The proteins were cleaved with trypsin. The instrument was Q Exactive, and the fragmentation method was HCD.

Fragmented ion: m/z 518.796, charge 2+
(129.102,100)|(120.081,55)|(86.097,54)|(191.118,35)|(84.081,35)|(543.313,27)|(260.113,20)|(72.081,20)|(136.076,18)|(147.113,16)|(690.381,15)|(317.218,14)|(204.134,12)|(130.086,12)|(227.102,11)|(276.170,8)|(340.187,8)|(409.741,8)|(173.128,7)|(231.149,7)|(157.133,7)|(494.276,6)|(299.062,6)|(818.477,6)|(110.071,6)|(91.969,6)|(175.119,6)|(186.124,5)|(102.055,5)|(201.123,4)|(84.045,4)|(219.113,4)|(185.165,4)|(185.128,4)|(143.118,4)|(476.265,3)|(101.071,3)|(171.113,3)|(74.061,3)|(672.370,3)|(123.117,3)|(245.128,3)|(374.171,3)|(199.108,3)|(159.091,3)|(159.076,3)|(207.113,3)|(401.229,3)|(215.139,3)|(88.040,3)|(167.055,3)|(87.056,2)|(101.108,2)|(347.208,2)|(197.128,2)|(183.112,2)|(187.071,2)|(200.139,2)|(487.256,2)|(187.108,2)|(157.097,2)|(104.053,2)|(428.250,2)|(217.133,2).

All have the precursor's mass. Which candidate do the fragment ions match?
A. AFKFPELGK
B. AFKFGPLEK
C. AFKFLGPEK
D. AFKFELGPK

A (AFKFPELGK). b and y ions matched: 10 for A, 8 for B, 8 for C and 8 for D.

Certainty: 0.99
Annotation: 84.045 imm E-H2O, 84.081 imm K-NH3, 86.097 imm L/I, 101.108 imm K, 102.055 imm E, 120.081 imm F, 129.102 y1-H2O, 130.086 y1-NH3, 143.118 internal LG-CO, 147.113 y1, 171.113 internal LG, 186.124 y2-H2O, 187.108 y2-NH3, 191.118 a2, 199.108 internal PE-CO, 204.134 y2, 217.133 internal FP-CO, 219.113 b2, 227.102 internal PE, 245.128 internal FP, 276.170 internal FK, 317.218 y3, 340.187 internal PEL, 347.208 b3, 374.171 internal FPE, 401.229 y7-NH3²⁺, 409.741 y7²⁺, 428.250 y4-H2O, 476.265 b4-H2O, 487.256 internal FPEL, 494.276 b4, 543.313 y5, 672.370 y6-H2O, 690.381 y6, 818.477 y7